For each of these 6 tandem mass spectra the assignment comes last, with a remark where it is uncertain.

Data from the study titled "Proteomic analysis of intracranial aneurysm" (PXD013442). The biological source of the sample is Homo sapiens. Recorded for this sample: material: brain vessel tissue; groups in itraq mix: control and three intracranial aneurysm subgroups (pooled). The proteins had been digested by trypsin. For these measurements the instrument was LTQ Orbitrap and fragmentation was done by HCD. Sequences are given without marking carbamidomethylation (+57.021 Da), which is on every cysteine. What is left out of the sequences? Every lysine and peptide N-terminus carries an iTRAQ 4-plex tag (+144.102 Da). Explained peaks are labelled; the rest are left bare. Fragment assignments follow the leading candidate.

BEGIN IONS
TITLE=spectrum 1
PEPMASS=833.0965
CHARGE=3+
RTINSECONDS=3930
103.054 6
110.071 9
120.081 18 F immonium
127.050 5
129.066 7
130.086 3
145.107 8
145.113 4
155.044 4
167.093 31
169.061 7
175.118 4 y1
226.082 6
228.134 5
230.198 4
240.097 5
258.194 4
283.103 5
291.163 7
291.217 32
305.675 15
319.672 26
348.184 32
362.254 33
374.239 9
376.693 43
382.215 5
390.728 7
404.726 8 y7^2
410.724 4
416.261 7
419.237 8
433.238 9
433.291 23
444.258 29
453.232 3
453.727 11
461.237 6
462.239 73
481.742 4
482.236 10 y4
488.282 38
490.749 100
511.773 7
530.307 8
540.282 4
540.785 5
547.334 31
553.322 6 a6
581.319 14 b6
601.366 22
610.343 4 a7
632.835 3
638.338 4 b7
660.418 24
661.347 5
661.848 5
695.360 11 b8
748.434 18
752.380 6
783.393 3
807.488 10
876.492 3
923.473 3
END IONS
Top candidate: AGPGPGGGAGCGGSRFSLGRLYGSR at M+2, probability 0.75
Measured neutral mass: 2496.268 Da (M+2 peak)

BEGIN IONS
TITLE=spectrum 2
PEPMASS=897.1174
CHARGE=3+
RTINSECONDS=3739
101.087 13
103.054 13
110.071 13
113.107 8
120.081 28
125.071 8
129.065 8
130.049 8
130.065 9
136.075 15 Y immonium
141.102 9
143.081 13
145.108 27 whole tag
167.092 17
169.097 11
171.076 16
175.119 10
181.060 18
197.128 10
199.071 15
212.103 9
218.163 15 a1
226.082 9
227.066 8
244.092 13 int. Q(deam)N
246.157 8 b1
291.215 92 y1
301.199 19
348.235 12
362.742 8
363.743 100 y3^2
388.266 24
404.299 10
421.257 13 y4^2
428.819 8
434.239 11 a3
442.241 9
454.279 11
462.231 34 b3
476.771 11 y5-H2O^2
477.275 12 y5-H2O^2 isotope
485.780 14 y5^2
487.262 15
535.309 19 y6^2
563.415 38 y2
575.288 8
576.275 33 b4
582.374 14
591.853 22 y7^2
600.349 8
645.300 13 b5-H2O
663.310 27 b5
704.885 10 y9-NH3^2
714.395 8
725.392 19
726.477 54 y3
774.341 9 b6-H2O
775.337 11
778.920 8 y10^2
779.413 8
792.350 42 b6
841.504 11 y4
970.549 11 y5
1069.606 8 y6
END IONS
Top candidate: TSQ(deam)NSELNNMQDLVEDYKK, probability 0.80; alternatively TSQN(deam)SELNNMQDLVEDYKK, probability 0.15
Same sequence; the site is what is uncertain.
Source protein: Keratin, type II cytoskeletal 2 epidermal (KRT2, P35908)
Organism: Homo sapiens
Measured neutral mass: 2688.330 Da

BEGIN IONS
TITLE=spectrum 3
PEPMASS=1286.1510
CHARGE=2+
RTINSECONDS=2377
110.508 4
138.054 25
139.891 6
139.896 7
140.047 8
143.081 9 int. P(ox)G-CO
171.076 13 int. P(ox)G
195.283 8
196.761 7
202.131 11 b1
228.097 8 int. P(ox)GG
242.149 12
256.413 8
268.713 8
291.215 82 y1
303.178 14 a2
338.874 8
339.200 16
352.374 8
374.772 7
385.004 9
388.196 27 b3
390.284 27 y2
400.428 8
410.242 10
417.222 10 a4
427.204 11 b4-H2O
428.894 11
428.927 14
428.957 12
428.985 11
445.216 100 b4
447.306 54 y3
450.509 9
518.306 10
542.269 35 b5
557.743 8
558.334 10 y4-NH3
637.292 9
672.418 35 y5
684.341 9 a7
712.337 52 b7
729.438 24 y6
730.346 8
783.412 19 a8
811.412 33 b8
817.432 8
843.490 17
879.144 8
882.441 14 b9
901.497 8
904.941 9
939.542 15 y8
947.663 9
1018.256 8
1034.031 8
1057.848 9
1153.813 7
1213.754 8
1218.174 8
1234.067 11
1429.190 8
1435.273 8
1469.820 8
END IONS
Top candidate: GEGGPP(ox)GVAGPP(ox)GGSGPAGPP(ox)GPQGVK, probability 0.60
Measured neutral mass: 2570.287 Da

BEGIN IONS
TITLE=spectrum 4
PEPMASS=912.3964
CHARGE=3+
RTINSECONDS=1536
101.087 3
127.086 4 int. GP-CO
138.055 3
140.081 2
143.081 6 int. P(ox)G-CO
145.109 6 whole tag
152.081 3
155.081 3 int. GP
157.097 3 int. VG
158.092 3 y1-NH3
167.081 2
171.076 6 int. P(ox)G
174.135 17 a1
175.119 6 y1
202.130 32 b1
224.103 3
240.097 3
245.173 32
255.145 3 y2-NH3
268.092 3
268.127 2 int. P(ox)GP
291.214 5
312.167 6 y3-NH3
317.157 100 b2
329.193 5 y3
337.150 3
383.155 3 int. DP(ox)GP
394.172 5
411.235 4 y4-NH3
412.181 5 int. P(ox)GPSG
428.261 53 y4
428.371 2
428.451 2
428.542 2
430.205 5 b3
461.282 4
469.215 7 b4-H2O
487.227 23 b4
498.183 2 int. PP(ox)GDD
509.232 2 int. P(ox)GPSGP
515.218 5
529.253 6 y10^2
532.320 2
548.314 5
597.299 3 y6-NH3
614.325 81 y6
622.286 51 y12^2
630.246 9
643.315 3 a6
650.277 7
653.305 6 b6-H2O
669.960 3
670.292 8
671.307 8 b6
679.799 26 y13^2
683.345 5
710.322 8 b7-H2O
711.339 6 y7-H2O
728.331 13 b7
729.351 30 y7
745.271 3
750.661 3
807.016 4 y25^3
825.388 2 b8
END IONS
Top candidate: GDP(ox)GPSGPP(ox)GPP(ox)GDDGERGDDGEVGPR, probability 0.65
Measured neutral mass: 2734.167 Da

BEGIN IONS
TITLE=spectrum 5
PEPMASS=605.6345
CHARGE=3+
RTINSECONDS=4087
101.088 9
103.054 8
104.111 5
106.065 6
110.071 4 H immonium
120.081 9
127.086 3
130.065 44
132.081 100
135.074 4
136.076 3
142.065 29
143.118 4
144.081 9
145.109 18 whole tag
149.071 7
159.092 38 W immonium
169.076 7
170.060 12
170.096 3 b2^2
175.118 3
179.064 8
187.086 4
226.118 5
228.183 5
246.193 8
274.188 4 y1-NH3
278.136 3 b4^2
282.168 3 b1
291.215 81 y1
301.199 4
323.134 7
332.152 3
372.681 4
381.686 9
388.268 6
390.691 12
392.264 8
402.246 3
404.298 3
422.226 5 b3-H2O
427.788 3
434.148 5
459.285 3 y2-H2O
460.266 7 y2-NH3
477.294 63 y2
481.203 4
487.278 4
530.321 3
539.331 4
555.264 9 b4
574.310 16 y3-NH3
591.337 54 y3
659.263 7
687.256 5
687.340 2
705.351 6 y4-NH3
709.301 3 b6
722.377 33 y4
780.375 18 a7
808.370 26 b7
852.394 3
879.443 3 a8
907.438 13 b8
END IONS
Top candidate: HGTDD(-h2o)GVVWMNWK, probability 0.85
Theoretical neutral mass: 1813.8814 Da
Source protein: Fibrinogen beta chain (FGB, P02675)
Organism: Homo sapiens
Measured neutral mass: 1813.882 Da
Stretches of unproven order: T3-D4, D5-G6

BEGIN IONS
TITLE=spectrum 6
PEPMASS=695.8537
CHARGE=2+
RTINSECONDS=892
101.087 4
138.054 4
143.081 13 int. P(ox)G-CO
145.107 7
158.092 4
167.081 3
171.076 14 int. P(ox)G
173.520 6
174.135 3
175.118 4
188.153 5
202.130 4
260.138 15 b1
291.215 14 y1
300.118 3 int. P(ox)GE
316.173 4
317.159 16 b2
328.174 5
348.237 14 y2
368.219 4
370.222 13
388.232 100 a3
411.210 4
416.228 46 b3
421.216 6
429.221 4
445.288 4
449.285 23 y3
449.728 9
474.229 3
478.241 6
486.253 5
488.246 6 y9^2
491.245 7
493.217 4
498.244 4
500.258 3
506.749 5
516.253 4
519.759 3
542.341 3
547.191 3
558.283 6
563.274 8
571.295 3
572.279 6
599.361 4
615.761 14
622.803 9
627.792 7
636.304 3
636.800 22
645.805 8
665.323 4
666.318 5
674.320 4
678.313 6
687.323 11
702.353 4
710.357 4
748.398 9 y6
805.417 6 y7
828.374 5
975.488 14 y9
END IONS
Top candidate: DGVP(ox)GGP(ox)GETGK, probability 0.75
Measured neutral mass: 1389.693 Da